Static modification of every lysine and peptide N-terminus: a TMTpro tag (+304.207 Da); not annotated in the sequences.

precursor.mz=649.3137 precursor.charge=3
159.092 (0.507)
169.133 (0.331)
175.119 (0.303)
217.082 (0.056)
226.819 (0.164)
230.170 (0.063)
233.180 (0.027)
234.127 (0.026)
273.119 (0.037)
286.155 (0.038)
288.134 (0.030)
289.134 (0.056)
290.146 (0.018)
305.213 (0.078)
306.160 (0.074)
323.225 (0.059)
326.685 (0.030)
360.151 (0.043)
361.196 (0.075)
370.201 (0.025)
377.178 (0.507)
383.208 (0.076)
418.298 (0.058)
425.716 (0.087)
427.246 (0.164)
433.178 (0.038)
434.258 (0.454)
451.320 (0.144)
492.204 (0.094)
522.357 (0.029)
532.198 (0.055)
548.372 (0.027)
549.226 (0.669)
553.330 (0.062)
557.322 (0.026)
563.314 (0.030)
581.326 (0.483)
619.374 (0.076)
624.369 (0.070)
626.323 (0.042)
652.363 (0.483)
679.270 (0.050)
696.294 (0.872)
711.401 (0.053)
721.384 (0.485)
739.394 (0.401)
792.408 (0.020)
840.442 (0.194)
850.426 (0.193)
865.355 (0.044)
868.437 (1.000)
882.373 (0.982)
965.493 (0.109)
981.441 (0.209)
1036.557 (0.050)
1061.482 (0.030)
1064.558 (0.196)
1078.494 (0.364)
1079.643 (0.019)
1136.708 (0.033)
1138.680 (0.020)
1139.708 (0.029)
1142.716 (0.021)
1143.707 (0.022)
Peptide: EFASEPVWFGDSDR (almost certain, 99%)
Modified residues: only the fixed ones | Elemental formula: C82[13C]7H125N19[15N]2O28 | Share of listed intensity explained: 84% | Residues the ladder does not order: none
Peak annotations: 175.119 = y1 +R, 290.146 = y2 +D, 377.178 = y3 +S, 492.204 = y4 +D, 549.226 = y5 +G, 696.294 = y6 +F, 882.373 = y7 +W, 981.441 = y8 +V, 1078.494 = y9 +P, 434.258 = b1 +E, 581.326 = b2 +F, 652.363 = b3 +A, 739.394 = b4 +S, 868.437 = b5 +E, 965.493 = b6 +P, 1064.558 = b7 +V, 273.119 = y2-NH3, 360.151 = y3-NH3, 532.198 = y5-NH3, 679.270 = y6-NH3, 865.355 = y7-NH3, 433.178 = y7-NH3++, 563.314 = b2-H2O, 721.384 = b4-H2O, 850.426 = b5-H2O, 553.330 = a2, 624.369 = a3, 711.401 = a4, 840.442 = a5, 1036.557 = a7, 217.082 = int SE, 286.155 = int VW, 383.208 = int PVW, 159.092 = imm W, 305.213 = whole tag

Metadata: For digestion, trypsin was used. Run on Orbitrap Fusion Lumos.